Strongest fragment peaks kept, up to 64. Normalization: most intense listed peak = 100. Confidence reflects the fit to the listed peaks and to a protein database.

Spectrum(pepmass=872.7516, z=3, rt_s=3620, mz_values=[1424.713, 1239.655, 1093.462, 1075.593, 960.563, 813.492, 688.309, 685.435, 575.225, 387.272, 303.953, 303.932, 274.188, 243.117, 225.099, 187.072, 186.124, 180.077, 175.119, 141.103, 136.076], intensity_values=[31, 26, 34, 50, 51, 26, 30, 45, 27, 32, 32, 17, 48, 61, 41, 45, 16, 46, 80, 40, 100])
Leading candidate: [Carbamidomethyl]-KNC[Carbamidomethyl]DLFEEVGEYDFQNALIVR, 85%
Modified residues: carbamidomethylation on the N-terminus and carbamidomethylation on C3
Error: +0.1 ppm
Explained intensity: 70%
Bonds covered: 12 of 20
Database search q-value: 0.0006
Protein: Albumin (ALB, P35747)
Organism: Equus caballus
Precursor neutral mass: 2615.233 Da
Order not fixed by the main ion series: N2-D4, F6-E8, G10-Y12, N16-L18
Peak assignments:
- 136.08: imm(Y)
- 175.12: y1+
- 186.12: b1+
- 187.07: internal GE
- 274.19: y2+
- 387.27: y3+
- 575.23: b4+
- 685.44: y6+
- 688.31: b5+
- 813.49: y7+
- 960.56: y8+
- 1075.59: y9+
- 1093.46: b8+
- 1424.71: y12+

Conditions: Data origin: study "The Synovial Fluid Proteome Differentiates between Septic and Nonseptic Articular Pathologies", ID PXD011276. Sample: Equus caballus. Experimental condition: material: synovial fluid; health: osteochondrosis; extract: ProteoMiner low-abundance protein enrichment, on-bead tryptic digest. The peptides come from proteins digested with trypsin. The instrument in this experiment was Q Exactive.